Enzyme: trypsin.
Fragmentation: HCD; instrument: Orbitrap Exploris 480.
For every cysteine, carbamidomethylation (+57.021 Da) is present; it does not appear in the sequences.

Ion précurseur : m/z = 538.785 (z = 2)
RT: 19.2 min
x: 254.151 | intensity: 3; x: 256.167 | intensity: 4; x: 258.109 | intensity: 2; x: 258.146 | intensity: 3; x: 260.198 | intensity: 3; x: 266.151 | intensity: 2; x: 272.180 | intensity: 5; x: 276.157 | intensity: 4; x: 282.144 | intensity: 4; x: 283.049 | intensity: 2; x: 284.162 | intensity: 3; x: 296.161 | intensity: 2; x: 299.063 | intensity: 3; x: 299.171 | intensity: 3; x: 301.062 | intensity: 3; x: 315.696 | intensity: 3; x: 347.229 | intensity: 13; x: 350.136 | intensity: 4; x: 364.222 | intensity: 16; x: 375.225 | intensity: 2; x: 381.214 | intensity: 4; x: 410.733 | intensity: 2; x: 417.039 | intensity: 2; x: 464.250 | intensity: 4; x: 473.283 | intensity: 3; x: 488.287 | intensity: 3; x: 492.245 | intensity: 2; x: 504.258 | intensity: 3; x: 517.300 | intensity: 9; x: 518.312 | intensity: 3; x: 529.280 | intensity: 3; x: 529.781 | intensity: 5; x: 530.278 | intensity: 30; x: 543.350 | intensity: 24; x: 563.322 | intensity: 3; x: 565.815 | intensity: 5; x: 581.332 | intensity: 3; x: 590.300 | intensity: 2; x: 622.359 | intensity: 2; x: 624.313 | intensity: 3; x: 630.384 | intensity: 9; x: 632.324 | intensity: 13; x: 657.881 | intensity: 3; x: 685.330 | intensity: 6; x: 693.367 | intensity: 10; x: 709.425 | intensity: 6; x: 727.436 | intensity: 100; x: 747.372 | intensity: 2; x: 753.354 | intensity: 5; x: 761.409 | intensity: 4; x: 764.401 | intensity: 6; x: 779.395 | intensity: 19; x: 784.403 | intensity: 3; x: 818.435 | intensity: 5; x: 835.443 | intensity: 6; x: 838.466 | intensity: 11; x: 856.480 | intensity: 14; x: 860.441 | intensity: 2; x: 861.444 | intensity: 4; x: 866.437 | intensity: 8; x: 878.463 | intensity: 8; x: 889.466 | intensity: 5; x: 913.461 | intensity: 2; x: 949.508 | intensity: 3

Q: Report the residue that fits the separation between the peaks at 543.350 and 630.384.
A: The gap equals 87.034 and corresponds to serine (S), which has a residue mass of 87.032.

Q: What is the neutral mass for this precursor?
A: 1075.555 Da [(m/z − 1.00728) × 2].

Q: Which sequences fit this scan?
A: GYEPSPVSLK (prob. 0.99)

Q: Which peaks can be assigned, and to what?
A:
260.198,y2
266.151,internal SPV-18
272.180,y5^2
282.144,internal PSP
284.162,internal SPV
315.696,y6^2
347.229,y3
350.136,b3
364.222,y7^2
381.214,internal PSPV
529.781,parent-18^2
530.278,parent-17^2
543.350,y5
581.332,internal PSPVSL
630.384,y6
709.425,y7-18
727.436,y7
838.466,y8-18
856.480,y8